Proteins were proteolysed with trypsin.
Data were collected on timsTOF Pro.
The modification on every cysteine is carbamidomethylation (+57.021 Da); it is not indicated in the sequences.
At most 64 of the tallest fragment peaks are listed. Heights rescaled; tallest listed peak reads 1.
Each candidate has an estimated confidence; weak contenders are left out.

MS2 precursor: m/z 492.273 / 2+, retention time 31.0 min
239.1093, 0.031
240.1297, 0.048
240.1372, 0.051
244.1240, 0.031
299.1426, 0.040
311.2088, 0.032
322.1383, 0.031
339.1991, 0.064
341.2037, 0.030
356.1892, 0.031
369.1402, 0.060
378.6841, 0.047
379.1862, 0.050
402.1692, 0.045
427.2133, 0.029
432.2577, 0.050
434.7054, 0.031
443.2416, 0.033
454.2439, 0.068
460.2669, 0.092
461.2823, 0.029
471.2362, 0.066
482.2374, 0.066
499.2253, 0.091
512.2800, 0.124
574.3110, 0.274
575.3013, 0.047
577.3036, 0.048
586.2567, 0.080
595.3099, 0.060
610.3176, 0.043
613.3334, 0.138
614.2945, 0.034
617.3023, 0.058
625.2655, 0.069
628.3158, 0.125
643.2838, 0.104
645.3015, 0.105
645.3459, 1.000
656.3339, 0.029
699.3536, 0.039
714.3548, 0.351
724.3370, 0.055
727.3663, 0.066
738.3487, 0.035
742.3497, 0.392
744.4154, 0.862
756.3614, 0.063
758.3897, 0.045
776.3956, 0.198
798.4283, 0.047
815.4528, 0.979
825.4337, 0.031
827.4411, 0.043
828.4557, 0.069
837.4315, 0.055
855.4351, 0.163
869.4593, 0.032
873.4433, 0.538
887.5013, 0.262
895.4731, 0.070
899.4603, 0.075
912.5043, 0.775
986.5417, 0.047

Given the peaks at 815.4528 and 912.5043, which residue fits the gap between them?
A residue mass of 97.0528, that of proline (P), matches the observed gap of 97.0515.

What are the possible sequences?
APAVANWVR (high, 99%)

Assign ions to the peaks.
[(240.1372, "b3"), (311.2088, "a4"), (339.1991, "b4"), (443.2416, "y3-NH3"), (460.2669, "y3"), (471.2362, "int(VANW)"), (574.3110, "y4"), (628.3158, "y5-NH3"), (645.3459, "y5"), (744.4154, "y6"), (798.4283, "y7-NH3"), (815.4528, "y7"), (895.4731, "y8-NH3"), (912.5043, "y8")]

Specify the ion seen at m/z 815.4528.
That peak, m/z 815.4528, is y7: the last 7 residues (AVANWVR), charge 1+.

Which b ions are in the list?
b3 and b4.

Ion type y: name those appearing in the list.
y3, y4, y5, y6, y7 and y8.

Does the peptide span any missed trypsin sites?
The peptide contains none.